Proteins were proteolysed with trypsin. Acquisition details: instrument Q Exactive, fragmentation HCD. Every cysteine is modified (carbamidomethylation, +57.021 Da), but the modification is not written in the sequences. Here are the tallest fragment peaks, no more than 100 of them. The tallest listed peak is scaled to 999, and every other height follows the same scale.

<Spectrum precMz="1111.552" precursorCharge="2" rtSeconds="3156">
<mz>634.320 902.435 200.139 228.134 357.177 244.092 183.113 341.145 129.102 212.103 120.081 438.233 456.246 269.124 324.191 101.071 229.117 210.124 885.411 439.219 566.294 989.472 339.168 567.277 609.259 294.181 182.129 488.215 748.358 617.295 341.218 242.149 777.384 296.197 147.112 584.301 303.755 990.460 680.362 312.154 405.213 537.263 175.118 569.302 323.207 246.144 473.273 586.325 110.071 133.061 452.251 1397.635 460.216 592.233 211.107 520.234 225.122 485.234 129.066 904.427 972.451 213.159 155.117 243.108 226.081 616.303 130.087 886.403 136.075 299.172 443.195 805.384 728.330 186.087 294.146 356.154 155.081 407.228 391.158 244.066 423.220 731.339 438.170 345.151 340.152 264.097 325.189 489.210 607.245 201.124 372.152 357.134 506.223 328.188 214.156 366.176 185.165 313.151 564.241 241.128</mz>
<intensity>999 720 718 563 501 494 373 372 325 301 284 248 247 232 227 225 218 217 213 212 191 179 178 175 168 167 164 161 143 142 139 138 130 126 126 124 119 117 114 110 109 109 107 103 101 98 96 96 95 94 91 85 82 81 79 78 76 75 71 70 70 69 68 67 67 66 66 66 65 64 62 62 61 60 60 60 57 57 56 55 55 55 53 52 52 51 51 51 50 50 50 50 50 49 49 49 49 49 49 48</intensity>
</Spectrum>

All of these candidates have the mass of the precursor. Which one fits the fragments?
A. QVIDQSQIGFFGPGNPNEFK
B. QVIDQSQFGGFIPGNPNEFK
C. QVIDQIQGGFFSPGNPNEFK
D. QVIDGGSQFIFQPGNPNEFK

C = QVIDQIQGGFFSPGNPNEFK.

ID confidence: 99%
Ions assigned: 101.071: a1; 120.081: immonium F; 129.102: y1-H2O; 130.087: y1-NH3; 147.112: y1; 155.081: int PG; 185.165: int VI-CO; 186.087: int QG; 200.139: a2; 201.124: int ID-CO; 210.124: b2-H2O; 211.107: b2-NH3; 212.103: int NP; 213.159: int VI; 214.156: int QI-CO; 228.134: b2; 229.117: int ID; 242.149: int QI; 243.108: int QGG; 244.092: int DQ; 269.124: int PGN; 294.181: y2; 299.172: int IQG; 323.207: b3-H2O; 324.191: b3-NH3; 328.188: int VID; 341.145: int PNE; 341.218: b3; 356.154: int SPGN; 357.177: int IDQ; 366.176: int PGNP; 391.158: int NEF; 405.213: y3-H2O; 423.220: y3; 438.233: b4-H2O; 439.219: b4-NH3; 456.246: b4; 485.234: int DQIQ; 488.215: int PNEF; 520.234: y4-NH3; 537.263: y4; 566.294: b5-H2O; 567.277: b5-NH3; 584.301: b5; 609.259: int PGNPNE; 616.303: y5-H2O; 617.295: y5-NH3; 634.320: y5; 680.362: b6-NH3; 731.339: y6-NH3; 748.358: y6; 805.384: y7; 885.411: y8-NH3; 902.435: y8; 972.451: y9-NH3; 989.472: y9; 1397.635: y13